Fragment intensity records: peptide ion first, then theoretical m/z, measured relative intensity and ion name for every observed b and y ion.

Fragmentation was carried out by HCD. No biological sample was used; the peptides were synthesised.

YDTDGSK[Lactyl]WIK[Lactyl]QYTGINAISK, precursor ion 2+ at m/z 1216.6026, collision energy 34
147.1128   0.20 [y1] / 234.1448   0.78 [y2] /
279.0975   0.33 [b2] / 347.2289   0.21 [y3] /
380.1452   0.13 [b3] / 418.2660   0.29 [y4] /
495.1722   0.12 [b4] / 532.3090   0.74 [y5] /
552.1936   0.08 [b5] / 639.2256   0.13 [b6] /
645.3930   0.11 [y6] / 702.4145   0.61 [y7] /
803.4622   0.67 [y8] / 839.3417   0.20 [b7] /
966.5255   0.66 [y9] / 1025.4210   0.25 [b8] /
1077.5575   0.32 [y18++] / 1094.5841   0.51 [y10] /
1294.7002   1.00 [y11] / 1407.7842   0.45 [y12] /
1593.8635   0.30 [y13]

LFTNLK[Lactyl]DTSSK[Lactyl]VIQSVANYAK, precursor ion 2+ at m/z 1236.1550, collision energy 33
147.1128   0.21 [y1] / 218.1499   0.37 [y2] /
261.1598   0.61 [b2] / 362.2074   0.17 [b3] /
381.2133   0.37 [y3] / 476.2504   0.37 [b4] /
495.2562   0.47 [y4] / 566.2933   1.00 [y5] /
589.3344   0.30 [b5] / 665.3617   0.28 [y6] /
752.3937   0.63 [y7] / 880.4523   0.32 [y8] /
993.5364   0.54 [y9] / 1092.6047   0.23 [y10] /
1567.8326   0.15 [y14]

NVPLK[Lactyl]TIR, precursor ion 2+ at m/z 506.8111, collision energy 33
175.1190   0.09 [y1] / 214.1186   0.08 [b2] /
288.2030   0.03 [y2] / 295.1870   0.01 [y4++] /
311.1714   0.01 [b3] / 351.7291   0.01 [y5++] /
389.2507   0.05 [y3] / 400.2554   0.49 [y6++] /
449.7896   0.01 [y7++] / 589.3668   0.21 [y4] /
702.4509   0.16 [y5] / 799.5036   1.00 [y6]

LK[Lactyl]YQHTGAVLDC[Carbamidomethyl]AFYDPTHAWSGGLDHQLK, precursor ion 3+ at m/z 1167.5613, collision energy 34
147.1128   0.12 [y1] / 260.1969   0.08 [y2] /
314.2074   1.00 [b2] / 388.2554   0.17 [y3] /
477.2708   0.34 [b3] / 486.2509   0.11 [b8++] /
525.3143   0.71 [y4] / 535.7851   0.11 [b9++] /
605.3293   0.07 [b4] / 640.3413   0.08 [y5] /
674.8415   0.20 [y12++] / 742.3882   0.32 [b5] /
773.8917   0.28 [y14++] / 810.4468   0.10 [y7] /
831.4052   0.09 [y15++] / 843.4359   0.25 [b6] /
867.4683   0.22 [y8] / 900.4574   0.10 [b7] /
954.5003   0.46 [y9] / 971.4945   0.27 [b8] /
986.4710   0.07 [y17++] / 1070.5629   0.38 [b9] /
1140.5796   0.64 [y10] / 1183.6470   0.14 [b10] /
1211.6167   0.44 [y11] / 1298.6740   0.24 [b11] /
1348.6757   0.20 [y12] / 1431.1713   0.06 [b25++] /
1546.7761   0.44 [y14]

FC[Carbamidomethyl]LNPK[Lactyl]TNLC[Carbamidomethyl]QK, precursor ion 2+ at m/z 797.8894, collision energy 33
147.1128   1.00 [y1] / 275.1714   0.38 [y2] /
421.1904   0.32 [b3] / 530.7764   0.28 [y8++]

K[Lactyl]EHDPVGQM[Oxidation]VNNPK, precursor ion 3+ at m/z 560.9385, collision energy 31
147.1128   0.12 [y1] / 244.1656   0.51 [y2] /
291.6295   0.06 [b4++] / 330.1660   0.07 [b2] /
340.1559   0.21 [b5++] / 358.2085   0.22 [y3] /
359.6812   0.12 [y6++] / 389.6901   0.17 [b6++] /
418.2009   0.05 [b7++] / 467.2249   0.10 [b3] /
472.2514   0.49 [y4] / 482.2302   0.29 [b8++] /
550.2819   0.09 [y10++] / 555.7479   0.03 [b9++] /
571.3198   0.69 [y5] / 582.2518   1.00 [b4] /
679.3046   0.58 [b5] / 718.3552   0.75 [y6] /
719.3250   0.02 [b12++] / 778.3730   0.70 [b6] /
835.3945   0.19 [b7] / 846.4138   0.21 [y7] /
903.4353   0.32 [y8] / 963.4531   0.11 [b8] /
1110.4884   0.02 [b9]

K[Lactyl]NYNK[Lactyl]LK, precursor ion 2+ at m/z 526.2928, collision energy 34
147.1128   1.00 [y1] / 260.1969   0.15 [y2] /
315.1663   0.44 [b2] / 460.3130   0.16 [y3] /
478.2296   0.25 [b3] / 574.3559   0.23 [y4] /
592.2725   0.15 [b4] / 737.4192   0.46 [y5] /
792.3887   0.06 [b5] / 851.4622   0.56 [y6]

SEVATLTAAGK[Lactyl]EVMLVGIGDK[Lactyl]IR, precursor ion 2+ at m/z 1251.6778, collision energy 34
175.1190   0.71 [y1] / 217.0819   0.44 [b2] /
316.1503   0.49 [b3] / 387.1874   0.21 [b4] /
488.2351   0.10 [b5] / 488.3191   0.76 [y3] /
603.3461   0.11 [y4] / 660.3675   0.69 [y5] /
830.4730   1.00 [y7] / 929.5414   0.43 [y8] /
1042.6255   0.41 [y9] / 1173.6660   0.53 [y10] /
1272.7344   0.45 [y11] / 1401.7770   0.56 [y12] /
1601.8931   0.16 [y13] / 1658.9146   0.92 [y14] /
1729.9517   0.51 [y15] / 1800.9888   0.30 [y16] /
1902.0365   0.31 [y17]

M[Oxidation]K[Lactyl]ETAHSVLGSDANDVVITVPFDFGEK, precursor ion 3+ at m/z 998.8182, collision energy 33
147.1128   0.06 [y1] / 333.1768   0.06 [y3] /
348.1588   0.09 [b2] / 420.2003   0.03 [y7++] /
437.1922   0.04 [b7++] / 477.2014   0.05 [b3] /
480.2453   0.19 [y4] / 486.7264   0.04 [b8++] /
543.2684   0.07 [b9++] / 595.2722   0.06 [y5] /
649.2861   0.03 [b5] / 672.8087   0.11 [b12++] /
708.3272   0.05 [b13++] / 742.3406   0.05 [y6] /
765.3486   0.05 [b14++] / 786.3451   0.05 [b6] /
822.8621   0.40 [b15++] / 839.3934   1.00 [y7] /
872.3964   0.06 [b16++] / 873.3771   0.06 [b7] /
938.4618   0.13 [y8] / 972.4455   0.17 [b8] /
1039.5095   0.28 [y9] / 1085.5295   0.27 [b9] /
1142.5510   0.07 [b10] / 1152.5935   0.30 [y10] /
1229.5830   0.06 [b11] / 1251.6620   0.24 [y11] /
1344.6100   0.03 [b12] / 1350.7303   0.03 [y12] /
1415.6471   0.04 [b13]

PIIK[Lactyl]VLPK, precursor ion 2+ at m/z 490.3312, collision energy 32
147.1128   0.05 [y1] / 211.1441   1.00 [b2] /
244.1656   0.20 [y2] / 262.6758   0.01 [b4++] /
324.2282   0.02 [b3] / 357.2496   0.04 [y3] /
385.2627   0.03 [y6++] / 441.8048   0.01 [y7++] /
456.3181   0.01 [y4] / 524.3442   0.03 [b4] /
623.4127   0.05 [b5] / 656.4341   0.07 [y5] /
736.4968   0.02 [b6] / 769.5182   0.18 [y6] /
882.6023   0.03 [y7]